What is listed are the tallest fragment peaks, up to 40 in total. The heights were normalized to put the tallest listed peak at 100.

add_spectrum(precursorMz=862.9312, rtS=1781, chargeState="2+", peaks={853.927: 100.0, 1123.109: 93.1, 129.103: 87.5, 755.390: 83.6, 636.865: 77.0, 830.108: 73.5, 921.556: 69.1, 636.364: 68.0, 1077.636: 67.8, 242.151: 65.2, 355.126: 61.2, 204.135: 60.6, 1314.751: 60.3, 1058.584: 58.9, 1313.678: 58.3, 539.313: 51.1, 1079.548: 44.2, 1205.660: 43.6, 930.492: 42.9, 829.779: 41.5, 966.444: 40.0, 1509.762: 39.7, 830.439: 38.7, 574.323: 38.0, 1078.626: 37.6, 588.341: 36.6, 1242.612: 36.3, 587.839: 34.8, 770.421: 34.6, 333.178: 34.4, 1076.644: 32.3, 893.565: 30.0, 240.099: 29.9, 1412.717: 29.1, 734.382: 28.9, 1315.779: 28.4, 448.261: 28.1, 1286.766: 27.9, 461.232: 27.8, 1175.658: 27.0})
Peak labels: {"204.14": "y(2) +GK", "333.18": "y(3) +E", "461.23": "y(4) +Q", "574.32": "y(5) +L", "930.49": "y(8) +ENI", "1058.58": "y(9) +K", "1205.66": "y(10) +F", "734.38": "y(12) 2+ +DF", "129.10": "y(1)-H2O", "240.10": "b(2)-H2O", "355.13": "b(3)-H2O", "853.93": "precursor-H2O 2+"}
Proposed peptide: EQDFFKENILQEGK
Reliability: firm, 99%
Could also be: none
Modifications: none; Error: +3.6 ppm; Cleavages seen: 8 of 13; Protein match: DUF262 domain-containing protein (SAMN02745219_00395, A0A1M6BD35); Location: 135-148; Observed mass: 1723.848 Da

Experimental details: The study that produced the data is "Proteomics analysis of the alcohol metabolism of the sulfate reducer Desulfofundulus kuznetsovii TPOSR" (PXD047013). Organism(s): Desulfofundulus sp. TPOSR. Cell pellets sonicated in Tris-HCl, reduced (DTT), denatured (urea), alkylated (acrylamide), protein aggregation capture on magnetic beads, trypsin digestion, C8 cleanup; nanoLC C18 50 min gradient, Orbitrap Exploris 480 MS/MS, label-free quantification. Proteolysis: trypsin. Acquisition details: instrument Orbitrap Exploris 480, fragmentation HCD.